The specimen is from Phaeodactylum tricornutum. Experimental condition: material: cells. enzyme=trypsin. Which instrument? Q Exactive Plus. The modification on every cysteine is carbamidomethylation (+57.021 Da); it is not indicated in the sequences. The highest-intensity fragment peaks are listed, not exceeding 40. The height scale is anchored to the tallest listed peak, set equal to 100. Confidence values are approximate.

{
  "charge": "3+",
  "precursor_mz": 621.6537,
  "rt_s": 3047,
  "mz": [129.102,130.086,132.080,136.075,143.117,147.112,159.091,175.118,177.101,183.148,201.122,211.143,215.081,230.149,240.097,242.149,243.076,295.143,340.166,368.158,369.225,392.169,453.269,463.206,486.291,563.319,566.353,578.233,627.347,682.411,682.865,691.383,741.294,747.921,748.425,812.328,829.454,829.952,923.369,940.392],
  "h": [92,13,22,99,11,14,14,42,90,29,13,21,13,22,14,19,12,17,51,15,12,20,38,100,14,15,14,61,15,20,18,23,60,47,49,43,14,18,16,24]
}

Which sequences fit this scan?
TKPIELLQQAYDAGCR
ID confidence: almost certain, 99%

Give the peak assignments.
Imm-Y 136.08; y1 175.12; PI-CO internal 183.15; PI internal 211.14; b2 230.15; LQ internal 242.15; y3 392.17; b8-H2O^2 453.27; y4 463.21; PIELL internal 566.35; y5 578.23; b6 682.41; y6 741.29; y7 812.33; y8-NH3 923.37; y8 940.39

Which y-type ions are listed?
y1, y3, y4, y5, y6, y7 and y8.